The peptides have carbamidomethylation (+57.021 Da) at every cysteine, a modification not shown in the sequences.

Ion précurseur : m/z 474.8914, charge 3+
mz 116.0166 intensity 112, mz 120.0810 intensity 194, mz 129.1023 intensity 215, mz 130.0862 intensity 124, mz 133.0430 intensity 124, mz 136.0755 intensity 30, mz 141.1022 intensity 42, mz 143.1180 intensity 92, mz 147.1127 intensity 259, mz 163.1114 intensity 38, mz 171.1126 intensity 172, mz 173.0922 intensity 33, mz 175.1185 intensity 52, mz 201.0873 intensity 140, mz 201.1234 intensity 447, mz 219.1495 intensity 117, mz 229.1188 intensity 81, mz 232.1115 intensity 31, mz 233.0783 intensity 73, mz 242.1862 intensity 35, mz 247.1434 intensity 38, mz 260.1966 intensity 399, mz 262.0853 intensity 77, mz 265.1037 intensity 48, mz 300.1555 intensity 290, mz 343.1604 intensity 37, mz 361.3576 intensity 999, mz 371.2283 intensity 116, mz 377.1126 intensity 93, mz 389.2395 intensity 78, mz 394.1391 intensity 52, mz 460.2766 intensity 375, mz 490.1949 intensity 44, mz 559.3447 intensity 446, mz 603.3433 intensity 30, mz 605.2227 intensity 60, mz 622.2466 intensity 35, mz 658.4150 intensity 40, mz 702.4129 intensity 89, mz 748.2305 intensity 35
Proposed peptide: DLNM(ox)DCVVAEIK, probability 99%
Formula: C58H99N15O22S2
Precursor mass error: -0.5 ppm
Explained intensity: 66%
Cleavages seen: 10 of 11
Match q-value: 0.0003
Order not fixed by the main ion series: D1-L2
Assignments:
mz 116.0166 intensity 112 n/a, mz 120.0810 intensity 194 n/a, mz 129.1023 intensity 215 y1-H2O, mz 130.0862 intensity 124 y1-NH3, mz 133.0430 intensity 124 Imm-C(cam), mz 136.0755 intensity 30 n/a, mz 141.1022 intensity 42 n/a, mz 143.1180 intensity 92 int(VA-CO), mz 147.1127 intensity 259 y1, mz 163.1114 intensity 38 n/a, mz 171.1126 intensity 172 int(VA), mz 173.0922 intensity 33 int(AE-CO), mz 175.1185 intensity 52 n/a, mz 201.0873 intensity 140 int(AE), mz 201.1234 intensity 447 a2, mz 219.1495 intensity 117 n/a, mz 229.1188 intensity 81 b2, mz 232.1115 intensity 31 n/a, mz 233.0783 intensity 73 n/a, mz 242.1862 intensity 35 y2-H2O, mz 247.1434 intensity 38 n/a, mz 260.1966 intensity 399 y2, mz 262.0853 intensity 77 int(NM(ox)), mz 265.1037 intensity 48 n/a, mz 300.1555 intensity 290 int(VAE), mz 343.1604 intensity 37 b3, mz 361.3576 intensity 999 n/a, mz 371.2283 intensity 116 y3-H2O, mz 377.1126 intensity 93 int(NM(ox)D), mz 389.2395 intensity 78 y3, mz 394.1391 intensity 52 n/a, mz 460.2766 intensity 375 y4, mz 490.1949 intensity 44 b4, mz 559.3447 intensity 446 y5, mz 603.3433 intensity 30 n/a, mz 605.2227 intensity 60 b5, mz 622.2466 intensity 35 n/a, mz 658.4150 intensity 40 y6, mz 702.4129 intensity 89 n/a, mz 748.2305 intensity 35 b6-NH3

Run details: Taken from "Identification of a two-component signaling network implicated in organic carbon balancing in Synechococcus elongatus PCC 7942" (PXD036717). In terms of species, the sample is from Synechococcus elongatus PCC 7942 = FACHB-805. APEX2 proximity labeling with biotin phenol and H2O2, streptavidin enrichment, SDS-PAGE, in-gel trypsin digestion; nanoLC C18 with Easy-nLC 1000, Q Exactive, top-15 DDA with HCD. The sample: strain: PCC 7942; material: cells; genotype: sucrose export strain (CscB-SPS); extract: streptavidin-enriched biotinylated proteins; comparison: RpaA-APEX2 bait versus parent strain without fusion. For digestion, trypsin was used. The mass spectrometer used for acquisition was Q Exactive. Processing: isotope clusters collapsed and converted to charge 1; other peaks left as measured.